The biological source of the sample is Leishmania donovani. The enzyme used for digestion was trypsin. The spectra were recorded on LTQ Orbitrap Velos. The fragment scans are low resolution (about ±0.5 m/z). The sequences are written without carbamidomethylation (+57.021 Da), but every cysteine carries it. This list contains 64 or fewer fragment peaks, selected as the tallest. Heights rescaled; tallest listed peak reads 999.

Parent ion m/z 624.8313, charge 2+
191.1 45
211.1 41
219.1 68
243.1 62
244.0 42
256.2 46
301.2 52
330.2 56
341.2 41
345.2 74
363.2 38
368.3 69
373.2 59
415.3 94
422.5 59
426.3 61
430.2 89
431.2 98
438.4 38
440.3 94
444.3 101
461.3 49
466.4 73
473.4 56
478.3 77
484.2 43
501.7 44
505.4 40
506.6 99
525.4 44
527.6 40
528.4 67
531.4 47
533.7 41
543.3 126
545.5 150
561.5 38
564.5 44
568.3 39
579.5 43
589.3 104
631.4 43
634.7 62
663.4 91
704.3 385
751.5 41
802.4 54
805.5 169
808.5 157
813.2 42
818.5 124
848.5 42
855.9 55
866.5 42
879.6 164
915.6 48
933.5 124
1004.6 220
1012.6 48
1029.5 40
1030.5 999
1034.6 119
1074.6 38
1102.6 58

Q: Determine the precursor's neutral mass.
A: 1247.648 Da [(m/z − 1.00728) × 2].

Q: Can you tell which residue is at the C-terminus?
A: Lysine, written K.

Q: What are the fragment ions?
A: y10 (1030.5); y6 (704.3); y7 (805.5); b6 (545.5); y9 (933.5); b5 (444.3); a4 (345.2); b2 (219.1); b5-H2O (426.3); b4 (373.2); b11 (1102.6); y10-H2O (1012.6); y9-H2O (915.6); a2 (191.1); a11 (1074.6)

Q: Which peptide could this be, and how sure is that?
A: {"FAPGATVSEIEK": 0.99}

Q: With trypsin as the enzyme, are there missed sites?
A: No, none.

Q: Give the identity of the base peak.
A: The peak at m/z 1030.5 is the ion y10, which here means the last 10 residues (PGATVSEIEK), charge 1+.

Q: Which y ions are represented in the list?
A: y6, y7, y9 and y10.

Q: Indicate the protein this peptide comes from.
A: Glutathione peroxidase (CGC20_4920, A0A504Y3G6), residues 158 to 169; the same sequence is also encoded elsewhere (other genes: 1).